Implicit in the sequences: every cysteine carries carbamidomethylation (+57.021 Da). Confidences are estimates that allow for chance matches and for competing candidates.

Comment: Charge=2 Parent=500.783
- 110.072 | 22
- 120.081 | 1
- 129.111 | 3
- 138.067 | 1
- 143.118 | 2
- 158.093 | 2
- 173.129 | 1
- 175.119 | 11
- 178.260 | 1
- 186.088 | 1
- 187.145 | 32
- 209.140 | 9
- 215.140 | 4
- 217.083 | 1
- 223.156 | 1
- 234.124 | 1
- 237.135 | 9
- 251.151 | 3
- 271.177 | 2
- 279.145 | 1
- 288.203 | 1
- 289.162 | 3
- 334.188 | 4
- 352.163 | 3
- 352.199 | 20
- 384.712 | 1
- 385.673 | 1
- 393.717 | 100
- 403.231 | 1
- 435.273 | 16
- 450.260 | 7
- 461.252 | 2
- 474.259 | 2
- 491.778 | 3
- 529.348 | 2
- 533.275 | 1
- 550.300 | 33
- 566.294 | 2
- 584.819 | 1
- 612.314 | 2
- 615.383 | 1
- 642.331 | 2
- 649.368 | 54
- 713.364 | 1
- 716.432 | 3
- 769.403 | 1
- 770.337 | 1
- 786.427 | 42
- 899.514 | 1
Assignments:
y6^2+: 393.717
y5: 649.368
y6: 786.427
y4: 550.300
a2: 187.145
H immonium: 110.072
b3: 352.199
y3: 435.273
y1: 175.119
int. HV-CO: 209.140
int. HV: 237.135
y7^2+: 450.260
b3-H2O: 334.188
b2: 215.140
int. LH: 251.151
precursor-H2O^2+: 491.778
int. HVD: 352.163
y1-NH3: 158.093
y2-NH3: 271.177
b5: 566.294
y2: 288.203
y6-NH3: 769.403
b6: 713.364
y4-NH3: 533.275
y7: 899.514
F immonium: 120.081
y6-H2O^2+: 384.712
int. LH-CO: 223.156
Interpretation: TLHVDFLR
Probability correct: 0.99
Close rivals: nothing close
Elemental formula: C46H73N13O12
Matched intensity: 92%
Bond coverage: 7 of 7
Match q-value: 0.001
Organism: Rhizobium etli
Order not shown by the fragments: none

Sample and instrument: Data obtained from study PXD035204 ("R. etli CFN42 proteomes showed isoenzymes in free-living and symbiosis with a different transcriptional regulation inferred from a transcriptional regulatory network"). Sample: Rhizobium etli CFN 42. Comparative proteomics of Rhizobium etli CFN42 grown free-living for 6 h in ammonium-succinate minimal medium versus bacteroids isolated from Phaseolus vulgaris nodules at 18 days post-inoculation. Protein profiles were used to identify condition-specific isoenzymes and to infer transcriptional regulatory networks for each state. Sample details: strain: CFN42; material: free-living cells; setting: free-living culture; time: 6 h growth; medium: minimal medium with ammonium chloride and succinate. Proteolysis was carried out with trypsin. Data were collected with HCD fragmentation on LTQ.